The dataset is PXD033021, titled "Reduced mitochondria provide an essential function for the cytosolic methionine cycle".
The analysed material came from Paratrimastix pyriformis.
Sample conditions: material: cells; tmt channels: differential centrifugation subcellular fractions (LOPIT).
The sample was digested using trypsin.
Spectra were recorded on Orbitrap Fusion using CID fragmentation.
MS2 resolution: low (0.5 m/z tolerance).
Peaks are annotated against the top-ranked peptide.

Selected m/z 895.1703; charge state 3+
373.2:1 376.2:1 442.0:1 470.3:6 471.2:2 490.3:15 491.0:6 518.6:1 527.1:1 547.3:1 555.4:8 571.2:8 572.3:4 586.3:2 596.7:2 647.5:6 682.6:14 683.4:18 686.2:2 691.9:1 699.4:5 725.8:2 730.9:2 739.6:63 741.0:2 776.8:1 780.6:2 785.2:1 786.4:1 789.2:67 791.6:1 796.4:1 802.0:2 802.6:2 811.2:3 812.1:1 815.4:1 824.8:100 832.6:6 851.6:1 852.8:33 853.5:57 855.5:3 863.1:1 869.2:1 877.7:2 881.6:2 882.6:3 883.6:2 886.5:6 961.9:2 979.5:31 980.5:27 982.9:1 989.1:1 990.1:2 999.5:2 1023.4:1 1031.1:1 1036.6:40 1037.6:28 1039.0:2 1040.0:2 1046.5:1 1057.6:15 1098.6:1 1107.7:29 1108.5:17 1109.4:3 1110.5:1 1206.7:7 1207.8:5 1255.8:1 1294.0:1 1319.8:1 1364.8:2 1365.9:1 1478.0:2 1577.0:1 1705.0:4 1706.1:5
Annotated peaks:
m/z 470.3: y(4)+
m/z 471.2: y(4)+ isotope
m/z 490.3: y(9)++
m/z 571.2: y(5)+
m/z 647.5: b(10)++
m/z 683.4: b(11)++
m/z 739.6: b(12)++
m/z 789.2: b(13)++
m/z 824.8: b(14)++
m/z 852.8: b(15)++
m/z 882.6: y(8)+
m/z 979.5: y(9)+
m/z 1036.6: y(10)+
m/z 1037.6: y(10)+ isotope
m/z 1057.6: b(19)++
m/z 1107.7: y(11)+ or b(20)++
m/z 1206.7: y(12)+
m/z 1207.8: y(12)+ isotope
m/z 1478.0: b(12)+
m/z 1705.0: b(15)+
m/z 1706.1: b(15)+ isotope
Suggested sequence: (+229.16)-SVRPVPEDLAALVAGPPVDTPPTR - confident, 99%
Chemical formula: C117[13C]4H200N31[15N]O36 | Calculated monoisotopic mass: 2682.4908 Da | Precursor mass error: -0.6 ppm | Explained intensity: 68% | Bond coverage: 9 of 23 | Protein: Uncharacterized protein (PAPYR_4777, A0ABQ8UPI6) | Taxon: Paratrimastix pyriformis | Neutral mass: 2682.489 Da | Stretches of unproven order: S1-A10, P17-D19, P21-R24